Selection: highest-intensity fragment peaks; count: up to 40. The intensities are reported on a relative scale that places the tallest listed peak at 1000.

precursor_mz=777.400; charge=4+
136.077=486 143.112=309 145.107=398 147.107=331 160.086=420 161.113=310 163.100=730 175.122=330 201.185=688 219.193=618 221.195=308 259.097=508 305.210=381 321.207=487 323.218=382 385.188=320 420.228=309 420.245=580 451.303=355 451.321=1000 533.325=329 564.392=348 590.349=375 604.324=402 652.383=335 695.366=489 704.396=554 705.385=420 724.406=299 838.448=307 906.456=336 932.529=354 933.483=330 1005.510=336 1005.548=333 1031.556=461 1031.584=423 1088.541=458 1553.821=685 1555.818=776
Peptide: [iTRAQ8plex]-DLGNPDVDNSLARPILGGSSEYPYPR - weak, 60%
Annotation: y1 at 175.122; y5 at 695.366; b1 at 420.245; b2 at 533.325; b3 at 590.349; b4 at 704.396; immonium Y at 136.077

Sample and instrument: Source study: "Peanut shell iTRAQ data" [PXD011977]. The sample material stems from Arachis hypogaea. The sample: run type: fraction series; material: shell; extract: high-pH reversed-phase peptide fraction; itraq channels: mixed treatment conditions. For digestion, trypsin was used. Recorded on TripleTOF 5600.